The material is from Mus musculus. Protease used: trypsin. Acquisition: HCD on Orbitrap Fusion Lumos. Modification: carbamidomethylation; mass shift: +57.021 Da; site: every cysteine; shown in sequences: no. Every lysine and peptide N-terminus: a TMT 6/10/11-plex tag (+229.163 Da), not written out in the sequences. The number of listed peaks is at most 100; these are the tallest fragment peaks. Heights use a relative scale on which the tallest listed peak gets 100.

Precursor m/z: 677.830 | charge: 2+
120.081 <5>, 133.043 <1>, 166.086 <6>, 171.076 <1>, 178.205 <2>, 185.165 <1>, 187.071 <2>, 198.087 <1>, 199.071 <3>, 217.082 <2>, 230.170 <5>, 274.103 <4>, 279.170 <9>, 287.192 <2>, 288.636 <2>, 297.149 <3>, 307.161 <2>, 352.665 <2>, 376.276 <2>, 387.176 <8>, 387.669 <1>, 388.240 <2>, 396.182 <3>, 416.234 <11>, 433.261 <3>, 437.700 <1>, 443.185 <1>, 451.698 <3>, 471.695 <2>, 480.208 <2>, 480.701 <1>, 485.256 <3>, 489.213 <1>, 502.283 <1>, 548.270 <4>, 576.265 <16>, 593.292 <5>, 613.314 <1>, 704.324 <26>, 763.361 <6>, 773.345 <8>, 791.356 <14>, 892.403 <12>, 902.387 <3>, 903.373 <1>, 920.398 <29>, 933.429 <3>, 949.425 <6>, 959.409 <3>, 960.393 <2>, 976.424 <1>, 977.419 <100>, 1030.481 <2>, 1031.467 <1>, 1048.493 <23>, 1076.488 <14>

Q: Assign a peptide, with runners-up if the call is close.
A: GECQSEGVLF
Conf.: 99%

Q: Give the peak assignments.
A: 977.42 -> b_7+ | 920.40 -> b_6+ | 704.32 -> b_4+ | 1048.49 -> a_8+ | 576.27 -> b_3+ | 791.36 -> b_5+ | 1076.49 -> b_8+ | 892.40 -> a_6+ | 416.23 -> b_2+ | 279.17 -> y_2+ | 773.35 -> b_5-H2O+ | 763.36 -> a_5+ | 166.09 -> y_1+ | 949.43 -> a_7+ | 230.17 -> cleaved tag | 120.08 -> immonium F | 548.27 -> a_3+ | 274.10 -> int SEG | 959.41 -> b_7-H2O+ | 902.39 -> b_6-H2O+ | 199.07 -> int SE-H2O | 217.08 -> int SE | 960.39 -> b_7-NH3+ | 388.24 -> a_2+ | 187.07 -> int EG | 287.19 -> b_1+ | 133.04 -> immonium C(cam) | 903.37 -> b_6-NH3+

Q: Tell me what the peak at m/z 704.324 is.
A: m/z 704.324 is b_4+: the first 4 residues (GECQ), charge 1+.